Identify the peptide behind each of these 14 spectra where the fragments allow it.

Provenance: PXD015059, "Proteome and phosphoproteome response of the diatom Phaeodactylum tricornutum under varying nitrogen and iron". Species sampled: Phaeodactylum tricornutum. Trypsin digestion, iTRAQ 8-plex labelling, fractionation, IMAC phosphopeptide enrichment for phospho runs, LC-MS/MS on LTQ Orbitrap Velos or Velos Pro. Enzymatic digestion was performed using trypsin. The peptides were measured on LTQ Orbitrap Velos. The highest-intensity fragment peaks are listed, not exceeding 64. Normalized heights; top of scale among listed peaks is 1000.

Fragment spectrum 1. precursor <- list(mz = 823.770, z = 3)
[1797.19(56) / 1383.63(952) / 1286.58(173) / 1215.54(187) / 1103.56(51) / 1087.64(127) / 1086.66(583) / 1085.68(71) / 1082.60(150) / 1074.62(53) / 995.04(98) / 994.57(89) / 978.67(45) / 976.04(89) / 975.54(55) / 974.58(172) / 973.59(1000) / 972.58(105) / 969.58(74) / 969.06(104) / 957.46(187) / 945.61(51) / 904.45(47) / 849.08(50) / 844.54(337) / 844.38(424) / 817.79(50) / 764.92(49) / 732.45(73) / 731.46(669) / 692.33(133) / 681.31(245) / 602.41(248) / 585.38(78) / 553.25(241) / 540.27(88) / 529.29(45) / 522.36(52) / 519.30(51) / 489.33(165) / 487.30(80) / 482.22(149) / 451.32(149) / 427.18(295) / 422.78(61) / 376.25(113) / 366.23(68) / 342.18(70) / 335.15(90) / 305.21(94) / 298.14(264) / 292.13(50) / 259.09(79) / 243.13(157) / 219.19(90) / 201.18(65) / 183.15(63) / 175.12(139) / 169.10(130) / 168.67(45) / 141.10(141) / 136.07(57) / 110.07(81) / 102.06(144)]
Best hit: [iTRAQ8plex]-ALLELQ[Deamidated]LPAEELYQAFC[Carbamidomethyl]R - 90%
Chemical formula: C105[13C]7H177N26[15N]O33S
Explained intensity: 73%
Protein's organism: Phaeodactylum tricornutum
Order taken from the database: none
Fragment matches: imm E (102.06), imm Y (136.07), internal PA-CO (141.10), internal PA (169.10), y1 (175.12), internal LE (243.13), internal EE (259.09), internal YQ (292.13), internal PAE (298.14), y2 (335.15), b1 (376.25), internal PAEE (427.18), y3 (482.22), b2 (489.33), internal PAEEL (540.27), y4 (553.25), b3 (602.41), y5 (681.31), y11²⁺ (692.33), b4 (731.46), y6 (844.38), b5 (844.54), y7 (957.46), b6 (973.59), b7 (1086.66), y9 (1215.54), y10 (1286.58), y11 (1383.63)

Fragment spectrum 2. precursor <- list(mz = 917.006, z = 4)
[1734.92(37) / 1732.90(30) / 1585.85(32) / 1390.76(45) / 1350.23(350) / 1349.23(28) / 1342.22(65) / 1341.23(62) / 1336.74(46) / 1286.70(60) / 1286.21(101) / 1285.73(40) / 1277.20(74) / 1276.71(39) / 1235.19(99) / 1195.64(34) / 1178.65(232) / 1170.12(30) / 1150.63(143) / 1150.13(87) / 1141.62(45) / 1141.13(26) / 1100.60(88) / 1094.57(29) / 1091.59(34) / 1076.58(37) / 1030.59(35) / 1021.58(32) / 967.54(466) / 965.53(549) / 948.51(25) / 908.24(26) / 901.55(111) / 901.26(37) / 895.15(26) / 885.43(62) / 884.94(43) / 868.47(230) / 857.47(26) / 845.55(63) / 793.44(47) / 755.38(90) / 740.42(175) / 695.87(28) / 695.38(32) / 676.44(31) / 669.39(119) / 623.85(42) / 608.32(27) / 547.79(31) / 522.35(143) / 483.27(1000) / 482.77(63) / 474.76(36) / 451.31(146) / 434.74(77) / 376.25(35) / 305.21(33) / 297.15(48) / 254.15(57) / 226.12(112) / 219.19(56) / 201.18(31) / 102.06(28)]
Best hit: [iTRAQ8plex]-ASYELVPTVVFSHPPIGTVGLTEPQAM[Oxidation]AK[iTRAQ8plex] via the M+1 peak - 95%
Chemical formula: C153[13C]14H267N39[15N]2O48S
Explained intensity: 76%
Protein's organism: Phaeodactylum tricornutum
Order taken from the database: S2-E4, P7-H13, P14-I16, G17-T18
Fragment matches: imm E (102.06), internal PQ (226.12), internal PQA (297.15), b1 (376.25), y5²⁺ (434.74), y1 (451.31), y6-NH3²⁺ (474.76), y6²⁺ (483.27), y2 (522.35), y7²⁺ (547.79), y3 (669.39), y4 (740.42), b4 (755.38), b5 (868.47), y6-NH3 (948.51), y6 (965.53), b6 (967.54), b16²⁺ (1021.58), y7-H2O (1076.58), b18-H2O²⁺ (1091.59), y7 (1094.57), b18²⁺ (1100.60), b19-H2O²⁺ (1141.13), b19²⁺ (1150.13), b19²⁺ M+1 (1150.63), b20²⁺ (1178.65), y8 (1195.64), b21²⁺ (1235.19), b22-H2O²⁺ (1276.71), b23-H2O²⁺ (1341.23), y23²⁺ (1349.23), b23²⁺ (1350.23), b13 (1734.92)

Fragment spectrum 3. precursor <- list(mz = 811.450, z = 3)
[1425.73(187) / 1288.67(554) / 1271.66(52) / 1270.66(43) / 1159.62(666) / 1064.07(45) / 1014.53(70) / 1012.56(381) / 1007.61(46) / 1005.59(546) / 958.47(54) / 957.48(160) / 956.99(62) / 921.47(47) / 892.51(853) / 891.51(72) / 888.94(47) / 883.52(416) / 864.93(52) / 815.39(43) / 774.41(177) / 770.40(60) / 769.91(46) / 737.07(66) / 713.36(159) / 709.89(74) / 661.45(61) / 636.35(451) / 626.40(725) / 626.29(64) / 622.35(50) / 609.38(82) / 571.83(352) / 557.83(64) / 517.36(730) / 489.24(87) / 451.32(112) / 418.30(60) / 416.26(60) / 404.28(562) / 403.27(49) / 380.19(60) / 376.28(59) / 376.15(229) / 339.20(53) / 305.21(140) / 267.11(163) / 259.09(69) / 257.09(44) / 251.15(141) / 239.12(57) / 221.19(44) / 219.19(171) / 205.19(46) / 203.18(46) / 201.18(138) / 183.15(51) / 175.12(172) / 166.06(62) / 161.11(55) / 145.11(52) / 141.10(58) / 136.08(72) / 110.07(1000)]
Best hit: [iTRAQ8plex]-VLPYDIHEFQ[Deamidated]AWPIQLR via the M+2 peak - 90%
Chemical formula: C109[13C]7H172N27[15N]O29
Explained intensity: 83%
Protein's organism: Phaeodactylum tricornutum
Order taken from the database: P3-D5, A11-W12, P13-I14, Q15-L16
Fragment matches: imm H (110.07), imm Y (136.08), y1 (175.12), internal HE-CO (239.12), internal IH (251.15), internal HE (267.11), intact tag (305.21), internal PIQ (339.20), internal PYD (376.15), a1 (376.28), internal IHE (380.19), b1 (404.28), y3 (416.26), internal LPYD (489.24), b2 (517.36), b7²⁺ (571.83), y5-NH3 (609.38), internal PYDIH (626.29), y5 (626.40), b8²⁺ (636.35), b9²⁺ (709.89), y11²⁺ (713.36), y12²⁺ (769.91), b10²⁺ (774.41), y7 (883.52), b5 (892.51), y15²⁺ (957.48), b6 (1005.59), y8 (1012.56), y9 (1159.62), y10-H2O (1270.66), y10-H2O M+1 (1271.66), y10 (1288.67), y11 (1425.73)

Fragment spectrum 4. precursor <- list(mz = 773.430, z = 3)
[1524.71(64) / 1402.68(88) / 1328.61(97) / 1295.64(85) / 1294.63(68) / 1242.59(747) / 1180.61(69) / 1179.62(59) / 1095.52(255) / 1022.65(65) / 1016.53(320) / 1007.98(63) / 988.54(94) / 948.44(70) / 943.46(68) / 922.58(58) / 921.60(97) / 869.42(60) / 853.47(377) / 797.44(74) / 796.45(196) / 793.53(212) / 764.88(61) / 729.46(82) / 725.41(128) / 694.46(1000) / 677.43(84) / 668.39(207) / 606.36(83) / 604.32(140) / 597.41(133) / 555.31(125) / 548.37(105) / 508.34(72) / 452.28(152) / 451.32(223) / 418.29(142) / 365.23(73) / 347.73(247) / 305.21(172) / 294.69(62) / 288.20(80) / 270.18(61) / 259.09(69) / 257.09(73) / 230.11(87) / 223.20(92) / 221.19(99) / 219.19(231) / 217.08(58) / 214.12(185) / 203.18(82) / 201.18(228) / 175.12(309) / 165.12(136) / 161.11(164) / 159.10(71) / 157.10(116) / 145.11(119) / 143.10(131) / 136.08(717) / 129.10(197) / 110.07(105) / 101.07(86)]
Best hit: [iTRAQ8plex]-SYIGAGYYDTQVPPVILR via the M+2 peak - 98%
Chemical formula: C101[13C]7H166N25[15N]O30
Explained intensity: 49%
Protein's organism: Phaeodactylum tricornutum
Order taken from the database: S1-Y2, P14-I16
Fragment matches: imm Q (101.07), imm Y (136.08), y1 (175.12), internal DT (217.08), internal TQ (230.11), y2 (288.20), y6²⁺ (347.73), b2 (555.31), y5 (597.41), b3 (668.39), y6-NH3 (677.43), y6 (694.46), b4 (725.41), y7 (793.53), b5 (796.45), b6 (853.47), y8 (921.60), a7 (988.54), b7 (1016.53), y9 (1022.65), b8 (1179.62), b8 M+1 (1180.61), b9 (1294.63), b9 M+1 (1295.64)

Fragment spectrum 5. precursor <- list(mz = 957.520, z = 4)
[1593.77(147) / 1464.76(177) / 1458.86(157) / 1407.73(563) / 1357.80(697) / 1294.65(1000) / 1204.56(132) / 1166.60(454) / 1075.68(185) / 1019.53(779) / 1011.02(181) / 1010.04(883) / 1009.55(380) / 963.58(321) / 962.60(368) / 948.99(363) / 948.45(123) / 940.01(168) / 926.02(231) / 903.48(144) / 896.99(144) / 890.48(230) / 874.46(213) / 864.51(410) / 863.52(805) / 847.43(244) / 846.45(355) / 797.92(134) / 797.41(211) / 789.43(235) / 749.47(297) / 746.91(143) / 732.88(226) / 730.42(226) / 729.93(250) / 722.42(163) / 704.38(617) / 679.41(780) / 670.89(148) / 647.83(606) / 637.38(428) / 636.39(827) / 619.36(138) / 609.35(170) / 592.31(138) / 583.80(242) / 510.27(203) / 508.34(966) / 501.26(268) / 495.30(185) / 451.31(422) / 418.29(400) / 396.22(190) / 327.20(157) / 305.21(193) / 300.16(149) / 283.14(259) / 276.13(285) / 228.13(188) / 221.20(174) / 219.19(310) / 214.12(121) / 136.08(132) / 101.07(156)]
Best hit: [iTRAQ8plex]-INQETEFQIGQVLNVDSFTPGQLVNIQGK[iTRAQ8plex] via the M+2 peak - 75%; else [iTRAQ8plex]-INQETEFQIGQVLN[Deamidated]VDSFTPGQLVNIQGK[iTRAQ8plex] via the M+1 peak - 20%
The extra dalton could be deamidation or an isotope peak.
Protein's organism: Phaeodactylum tricornutum
Fragment matches for the first candidate: imm Q (101.07), internal NV (214.12), internal QV (228.13), internal FQ (276.13), internal PGQ (283.14), intact tag (305.21), internal VLN (327.20), internal PGQL (396.22), b1 (418.29), y1 (451.31), y2 (508.34), y3-NH3 (619.36), y3 (636.39), y10-NH3²⁺ (670.89), y10²⁺ (679.41), y11²⁺ (729.93), y4 (749.47), b4 (789.43), y5 (863.52), b5 (890.48), y6 (962.60), b6 (1019.53), y7 (1075.68), b7 (1166.60), b8 (1294.65), y10 (1357.80), b9 (1407.73), y11 (1458.86), b10 (1464.76)

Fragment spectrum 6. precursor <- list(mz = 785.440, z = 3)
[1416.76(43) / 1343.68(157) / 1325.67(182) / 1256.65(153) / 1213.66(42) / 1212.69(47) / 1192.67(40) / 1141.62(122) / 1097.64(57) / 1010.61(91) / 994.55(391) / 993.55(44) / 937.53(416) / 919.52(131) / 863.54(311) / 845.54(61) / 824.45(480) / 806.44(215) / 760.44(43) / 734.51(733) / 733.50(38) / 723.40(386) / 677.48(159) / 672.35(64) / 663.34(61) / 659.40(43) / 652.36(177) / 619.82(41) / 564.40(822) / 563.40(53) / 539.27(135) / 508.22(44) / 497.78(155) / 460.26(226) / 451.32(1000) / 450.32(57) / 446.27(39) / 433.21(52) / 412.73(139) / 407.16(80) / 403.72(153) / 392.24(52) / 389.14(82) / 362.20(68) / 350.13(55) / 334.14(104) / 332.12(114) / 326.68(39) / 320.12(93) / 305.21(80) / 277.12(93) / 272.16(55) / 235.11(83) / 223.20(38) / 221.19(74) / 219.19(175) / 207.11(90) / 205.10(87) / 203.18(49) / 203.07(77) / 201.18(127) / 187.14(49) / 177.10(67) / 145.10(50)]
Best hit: [iTRAQ8plex]-SM[Oxidation]LATIGFDSFEGLIK[iTRAQ8plex] via the M+1 peak - 99%
Chemical formula: C93[13C]14H173N23[15N]2O31S
Explained intensity: 79%
Protein's organism: Phaeodactylum tricornutum
Order taken from the database: none
Fragment matches: internal GF-CO (177.10), internal DS (203.07), internal GF (205.10), internal SF-CO (207.11), internal SF (235.11), internal TIG (272.16), internal FE (277.12), intact tag (305.21), internal GFD (320.12), internal FDS-H2O (332.12), internal FEG (334.14), internal FDS (350.13), b1 (392.24), internal GFDS (407.16), internal M[Oxidation]LAT (433.21), y1 (451.32), b2 (539.27), y2 (564.40), b3 (652.36), b4-CH4SO (659.40), y3 (677.48), b4 (723.40), y4 (734.51), b5-H2O (806.44), b5 (824.45), y5-H2O (845.54), y5 (863.54), b6-H2O (919.52), b6 (937.53), b7 (994.55), y6 (1010.61), y7 (1097.64), b8 (1141.62), b9 (1256.65), b10-H2O (1325.67), b10 (1343.68), y10 (1416.76)

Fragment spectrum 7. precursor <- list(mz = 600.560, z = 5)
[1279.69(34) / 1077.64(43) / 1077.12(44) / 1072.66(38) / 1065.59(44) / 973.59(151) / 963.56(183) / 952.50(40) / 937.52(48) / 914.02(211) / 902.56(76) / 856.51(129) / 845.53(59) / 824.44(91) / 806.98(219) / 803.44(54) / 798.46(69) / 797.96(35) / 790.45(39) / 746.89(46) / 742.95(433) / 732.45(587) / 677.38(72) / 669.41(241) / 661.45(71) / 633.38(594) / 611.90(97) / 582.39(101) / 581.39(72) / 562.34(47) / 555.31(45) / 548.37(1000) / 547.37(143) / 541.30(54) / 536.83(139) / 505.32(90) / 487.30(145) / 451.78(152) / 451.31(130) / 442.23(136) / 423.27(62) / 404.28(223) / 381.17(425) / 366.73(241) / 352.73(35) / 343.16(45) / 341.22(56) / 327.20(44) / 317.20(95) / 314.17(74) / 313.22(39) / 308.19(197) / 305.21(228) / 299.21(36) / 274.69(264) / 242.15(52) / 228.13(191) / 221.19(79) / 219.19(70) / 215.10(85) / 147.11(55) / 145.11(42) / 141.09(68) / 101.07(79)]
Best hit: [iTRAQ8plex]-VTQVIGAVVDVQFDEK[iTRAQ8plex]LPK[iTRAQ8plex] via the M+1 peak - 99%
Chemical formula: C116[13C]21H229N32[15N]3O38
Explained intensity: 69%
Protein's organism: Phaeodactylum tricornutum
Order taken from the database: none
Fragment matches: imm Q (101.07), internal VD (215.10), internal QV (228.13), internal IGA (242.15), y2²⁺ (274.69), internal VVD (314.17), internal GAVV (327.20), internal QVI (341.22), internal DVQ (343.16), b1 (404.28), internal VDVQ (442.23), y1 (451.31), b2 (505.32), y4²⁺ (547.37), y2 (548.37), internal EK[iTRAQ8plex] (562.34), y5²⁺ (611.90), b3 (633.38), y3 (661.45), y6²⁺ (669.41), internal DEK[iTRAQ8plex] (677.38), b4 (732.45), y7²⁺ (742.95), y8-NH3²⁺ (798.46), y8²⁺ (806.98), internal FDEK[iTRAQ8plex] (824.44), b5 (845.53), y9²⁺ (856.51), b6 (902.56), y10²⁺ (914.02), y11²⁺ (963.56), b7 (973.59), b8 (1072.66), y14²⁺ (1077.12)

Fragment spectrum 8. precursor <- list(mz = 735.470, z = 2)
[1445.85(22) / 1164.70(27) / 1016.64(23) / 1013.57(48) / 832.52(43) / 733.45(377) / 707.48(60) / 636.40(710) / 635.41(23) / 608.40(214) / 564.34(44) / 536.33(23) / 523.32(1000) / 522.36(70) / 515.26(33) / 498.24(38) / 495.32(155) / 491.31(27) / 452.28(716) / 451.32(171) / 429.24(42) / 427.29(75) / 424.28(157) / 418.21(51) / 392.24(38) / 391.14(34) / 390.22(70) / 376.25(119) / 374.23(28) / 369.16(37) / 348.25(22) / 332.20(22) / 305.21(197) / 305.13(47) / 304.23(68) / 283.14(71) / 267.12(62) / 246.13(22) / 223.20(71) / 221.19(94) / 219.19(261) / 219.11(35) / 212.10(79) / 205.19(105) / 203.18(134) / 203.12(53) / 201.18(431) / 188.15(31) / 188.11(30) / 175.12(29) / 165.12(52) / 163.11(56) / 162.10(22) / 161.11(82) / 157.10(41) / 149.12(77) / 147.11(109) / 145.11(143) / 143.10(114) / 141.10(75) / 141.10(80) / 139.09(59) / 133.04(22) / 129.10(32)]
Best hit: [iTRAQ8plex]-FALVPNAK[iTRAQ8plex] via the M+2 peak - 99%
Chemical formula: C55[13C]14H114N16[15N]2O16
Explained intensity: 54%
Protein's organism: Phaeodactylum tricornutum
Order taken from the database: N6-A7
Fragment matches: internal PN (212.10), internal PNA (283.14), intact tag (305.21), a1 (424.28), y1 (451.32), b1 (452.28), a2 (495.32), b2 (523.32), a3 (608.40), b3 (636.40), y4 (733.45), b5 (832.52), y7 (1016.64)

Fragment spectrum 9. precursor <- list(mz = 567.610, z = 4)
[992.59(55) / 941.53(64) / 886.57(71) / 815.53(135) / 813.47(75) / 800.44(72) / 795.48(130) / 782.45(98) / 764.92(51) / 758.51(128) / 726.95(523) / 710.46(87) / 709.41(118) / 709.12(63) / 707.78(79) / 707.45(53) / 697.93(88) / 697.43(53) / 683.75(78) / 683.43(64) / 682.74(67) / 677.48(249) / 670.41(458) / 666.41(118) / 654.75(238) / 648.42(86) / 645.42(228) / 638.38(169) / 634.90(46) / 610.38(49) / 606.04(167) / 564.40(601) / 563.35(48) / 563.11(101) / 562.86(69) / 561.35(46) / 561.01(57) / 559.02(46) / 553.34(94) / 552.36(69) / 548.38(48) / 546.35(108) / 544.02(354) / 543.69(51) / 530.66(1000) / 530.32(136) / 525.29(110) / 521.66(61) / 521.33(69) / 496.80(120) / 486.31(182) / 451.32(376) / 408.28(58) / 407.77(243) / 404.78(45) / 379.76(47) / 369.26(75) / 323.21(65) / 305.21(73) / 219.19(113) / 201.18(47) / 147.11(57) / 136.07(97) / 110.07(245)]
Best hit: [iTRAQ8plex]-AK[iTRAQ8plex]YPLSAIHILK[iTRAQ8plex] via the M+1 peak - 99%
Chemical formula: C86[13C]21H180N25[15N]3O24
Explained intensity: 53%
Protein's organism: Phaeodactylum tricornutum
Order taken from the database: A1-K2, P4-S6
Fragment matches: imm H (110.07), imm Y (136.07), intact tag (305.21), b2²⁺ (404.78), y4²⁺ (407.77), y1 (451.32), b3²⁺ (486.31), b9³⁺ (530.66), prec-H2O⁴⁺ (562.86), prec-H2O⁴⁺ M+1 (563.11), y2 (564.40), b11³⁺ (606.04), b6²⁺ (634.90), y9²⁺ (648.42), b7²⁺ (670.41), y3 (677.48), b8²⁺ (726.95), b9²⁺ (795.48)

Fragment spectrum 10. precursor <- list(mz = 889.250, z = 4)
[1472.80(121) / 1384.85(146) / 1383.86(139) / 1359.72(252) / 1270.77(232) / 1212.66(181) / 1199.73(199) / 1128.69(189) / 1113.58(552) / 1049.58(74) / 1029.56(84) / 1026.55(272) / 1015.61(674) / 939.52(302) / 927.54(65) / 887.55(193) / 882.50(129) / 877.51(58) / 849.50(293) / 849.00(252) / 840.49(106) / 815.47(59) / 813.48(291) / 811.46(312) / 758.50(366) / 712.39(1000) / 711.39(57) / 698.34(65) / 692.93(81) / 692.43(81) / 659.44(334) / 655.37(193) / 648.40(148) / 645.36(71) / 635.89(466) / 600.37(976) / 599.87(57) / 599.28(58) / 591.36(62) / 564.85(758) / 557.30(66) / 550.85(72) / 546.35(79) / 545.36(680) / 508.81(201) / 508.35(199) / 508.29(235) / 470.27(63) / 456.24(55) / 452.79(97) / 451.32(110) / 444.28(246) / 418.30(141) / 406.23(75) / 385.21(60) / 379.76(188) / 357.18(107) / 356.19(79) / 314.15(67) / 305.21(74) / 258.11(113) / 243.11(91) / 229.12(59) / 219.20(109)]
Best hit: [iTRAQ8plex]-LGAIVEQIAALNQAGVEVIFVSSGAVGM[Oxidation]GK[iTRAQ8plex] via the M+1 peak - 99%
Chemical formula: C144[13C]14H266N40[15N]2O47S
Explained intensity: 51%
Protein's organism: Phaeodactylum tricornutum
Order taken from the database: G2-A3, L11-V18, M28-G29
Fragment matches: internal VE (229.12), internal NQ (243.11), internal EQ (258.11), internal NQA (314.15), internal LNQ (356.19), internal VEQ (357.18), y5²⁺ (406.23), b1 (418.30), y1 (451.32), y7²⁺ (470.27), b3 (546.35), y9²⁺ (557.30), y4-CH4SO (648.40), y3 (655.37), b4 (659.44), y4 (712.39), b5 (758.50), y5 (811.46), y6 (882.50), b6 (887.55), y7 (939.52), b7 (1015.61), y8 (1026.55), y9-CH4SO (1049.58), y9 (1113.58), b8 (1128.69), b9 (1199.73), y10 (1212.66), b10 (1270.77), y11 (1359.72), y12 (1472.80)

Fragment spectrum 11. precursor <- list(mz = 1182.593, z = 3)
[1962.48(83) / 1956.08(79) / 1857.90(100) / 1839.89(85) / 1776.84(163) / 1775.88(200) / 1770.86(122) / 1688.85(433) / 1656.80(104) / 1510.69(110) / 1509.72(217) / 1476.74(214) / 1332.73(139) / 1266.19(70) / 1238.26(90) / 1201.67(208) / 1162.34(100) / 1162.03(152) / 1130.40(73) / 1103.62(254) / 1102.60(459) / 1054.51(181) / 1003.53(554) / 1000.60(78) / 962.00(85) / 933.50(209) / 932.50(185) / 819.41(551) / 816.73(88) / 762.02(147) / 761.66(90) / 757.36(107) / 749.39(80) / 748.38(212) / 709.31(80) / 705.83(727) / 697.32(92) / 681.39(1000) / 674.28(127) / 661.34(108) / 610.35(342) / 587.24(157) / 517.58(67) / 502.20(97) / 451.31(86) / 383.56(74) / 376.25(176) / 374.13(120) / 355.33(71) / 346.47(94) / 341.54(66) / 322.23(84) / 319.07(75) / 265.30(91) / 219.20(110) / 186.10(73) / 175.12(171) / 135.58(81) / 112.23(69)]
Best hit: [iTRAQ8plex]-ASFAPM[Oxidation]EQGNGVFLSPDGSMVVAIASNC[Carbamidomethyl]LVR via the M+1 peak - 90%; else [iTRAQ8plex]-ASFAP[Oxidation]MEQGNGVFLSPDGSMVVAIASNC[Carbamidomethyl]LVR via the M+1 peak - 5%
Too few site-determining ions to place the modification firmly.
Chemical formula: C146[13C]7H246N41[15N]O48S3
Explained intensity: 55%
Protein's organism: Phaeodactylum tricornutum
Order taken from the database: S2-F3, P5-E7, Q8-V12, P16-M20, N27-V30
Fragment matches for the first candidate: y1 (175.12), b1 (376.25), internal PM[Oxidation]EQ (502.20), internal PDGSMV (587.24), b3 (610.35), y5 (661.34), b4 (681.39), y6 (748.38), y7 (819.41), y8 (932.50), y8 M+1 (933.50), y9 (1003.53), b7 (1054.51), y10 (1102.60), y11 (1201.67), b12 (1509.72), b13 (1656.80), y16 (1688.85), y17 (1775.88), b15-NH3 (1839.89)

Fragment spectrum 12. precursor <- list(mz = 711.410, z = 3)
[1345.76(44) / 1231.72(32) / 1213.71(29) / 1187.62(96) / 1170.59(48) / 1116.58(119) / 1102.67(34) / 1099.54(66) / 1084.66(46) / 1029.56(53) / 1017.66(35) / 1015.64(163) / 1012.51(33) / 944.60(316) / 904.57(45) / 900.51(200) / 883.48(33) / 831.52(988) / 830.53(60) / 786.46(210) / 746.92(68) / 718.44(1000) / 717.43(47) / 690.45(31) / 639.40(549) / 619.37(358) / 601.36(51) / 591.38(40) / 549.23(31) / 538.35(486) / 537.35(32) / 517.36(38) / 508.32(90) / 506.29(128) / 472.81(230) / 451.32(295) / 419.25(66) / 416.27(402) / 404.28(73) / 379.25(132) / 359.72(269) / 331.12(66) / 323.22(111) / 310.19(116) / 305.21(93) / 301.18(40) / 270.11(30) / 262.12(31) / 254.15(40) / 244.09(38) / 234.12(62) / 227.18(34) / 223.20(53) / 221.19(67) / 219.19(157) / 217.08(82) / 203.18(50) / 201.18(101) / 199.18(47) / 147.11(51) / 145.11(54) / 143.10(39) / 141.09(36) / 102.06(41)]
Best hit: [iTRAQ8plex]-NSLVLIASENFTSK[iTRAQ8plex] via the M+1 peak - 99%
Chemical formula: C81[13C]14H159N23[15N]2O29
Explained intensity: 70%
Protein's organism: Phaeodactylum tricornutum
Order taken from the database: none
Fragment matches: imm E (102.06), internal SE (217.08), internal LI (227.18), internal NF-CO (234.12), internal EN (244.09), internal NF (262.12), intact tag (305.21), internal SEN (331.12), b1 (419.25), y1 (451.32), b2 (506.29), y2 (538.35), a3 (591.38), b3-H2O (601.36), b3 (619.37), y3 (639.40), a4 (690.45), b4 (718.44), y4 (786.46), b5 (831.52), y5-NH3 (883.48), y5 (900.51), b6 (944.60), y6-NH3 (1012.51), b7 (1015.64), y6 (1029.56), b8-H2O (1084.66), y7-NH3 (1099.54), b8 (1102.67), y7 (1116.58), y8-NH3 (1170.59), y8 (1187.62), b9-H2O (1213.71), b9 (1231.72), b10 (1345.76)

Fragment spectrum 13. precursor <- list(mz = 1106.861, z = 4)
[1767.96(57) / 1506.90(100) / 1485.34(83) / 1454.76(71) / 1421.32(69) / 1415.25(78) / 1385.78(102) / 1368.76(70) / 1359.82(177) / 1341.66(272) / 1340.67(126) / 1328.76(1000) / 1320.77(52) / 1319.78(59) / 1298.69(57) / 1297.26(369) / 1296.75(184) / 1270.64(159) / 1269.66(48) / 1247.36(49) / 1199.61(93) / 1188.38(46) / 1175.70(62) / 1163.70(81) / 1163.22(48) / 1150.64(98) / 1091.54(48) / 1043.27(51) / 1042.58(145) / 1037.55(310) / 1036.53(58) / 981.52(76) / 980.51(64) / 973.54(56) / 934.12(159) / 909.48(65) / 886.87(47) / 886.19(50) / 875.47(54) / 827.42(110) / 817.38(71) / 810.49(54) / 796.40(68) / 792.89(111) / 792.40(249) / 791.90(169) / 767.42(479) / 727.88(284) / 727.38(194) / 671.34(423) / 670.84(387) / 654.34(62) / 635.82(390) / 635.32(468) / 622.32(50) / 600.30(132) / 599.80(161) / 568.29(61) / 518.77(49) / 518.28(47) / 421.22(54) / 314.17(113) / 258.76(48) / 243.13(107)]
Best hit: [iTRAQ8plex]-FSDIPN[Deamidated]GYAAIEAIPYAGK[iTRAQ8plex]LQLLAFIGALEVFVM[Oxidation]R via the M+1 peak - 90%
Chemical formula: C194[13C]14H324N46[15N]2O55S
Explained intensity: 43%
Protein's organism: Phaeodactylum tricornutum
Order taken from the database: F1-D3, P5-G7, Y8-A9, E12-I14, P15-Q21, L22-F25, E30-V31, V33-R35
Fragment matches: internal AIE (314.17), y3 (421.22), y4 (568.29), b3 (654.34), b4 (767.42), y6 (796.40), y21³⁺ (886.19), y7 (909.48), y9-CH4SO (973.54), y8 (980.51), y8 M+1 (981.52), b7 (1036.53), y9 (1037.55), y10 (1150.64), b9 (1270.64), y21-CH4SO²⁺ (1296.75), y21-CH4SO²⁺ M+1 (1297.26), y21-H2O²⁺ (1319.78), y21²⁺ (1328.76), b10 (1341.66), b21²⁺ (1415.25), b11 (1454.76), y24²⁺ (1485.34)

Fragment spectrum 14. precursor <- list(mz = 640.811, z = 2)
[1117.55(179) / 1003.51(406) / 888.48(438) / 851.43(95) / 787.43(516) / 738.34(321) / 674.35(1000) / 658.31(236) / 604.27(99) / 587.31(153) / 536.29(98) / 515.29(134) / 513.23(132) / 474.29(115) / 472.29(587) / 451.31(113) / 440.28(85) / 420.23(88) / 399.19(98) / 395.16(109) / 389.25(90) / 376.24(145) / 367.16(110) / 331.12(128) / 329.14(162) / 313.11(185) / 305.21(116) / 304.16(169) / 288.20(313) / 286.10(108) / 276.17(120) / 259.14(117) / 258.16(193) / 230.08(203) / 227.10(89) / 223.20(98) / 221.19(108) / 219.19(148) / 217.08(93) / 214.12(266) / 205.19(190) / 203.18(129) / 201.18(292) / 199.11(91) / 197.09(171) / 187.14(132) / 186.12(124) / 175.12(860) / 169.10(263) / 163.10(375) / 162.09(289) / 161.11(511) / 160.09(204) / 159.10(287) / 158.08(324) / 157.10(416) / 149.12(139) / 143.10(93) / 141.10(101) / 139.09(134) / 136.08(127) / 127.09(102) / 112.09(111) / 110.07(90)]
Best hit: VNDTISDM[Oxidation]LTR - 99%
Chemical formula: C51H89N15O21S
Explained intensity: 44%
Protein's organism: Phaeodactylum tricornutum
Order taken from the database: V1-N2, S6-D7
Fragment matches: imm R-NH3 (112.09), y1 (175.12), a2 (186.12), b2-NH3 (197.09), b2 (214.12), y2-H2O (258.16), y2-NH3 (259.14), y2 (276.17), b3 (329.14), y3 (389.25), y4-CH4SO (472.29), y4 (536.29), y5-CH4SO (587.31), y6-CH4SO (674.35), y6 (738.34), y7-CH4SO (787.43), y7 (851.43), y8-CH4SO (888.48), y9-CH4SO (1003.51), y10-CH4SO (1117.55)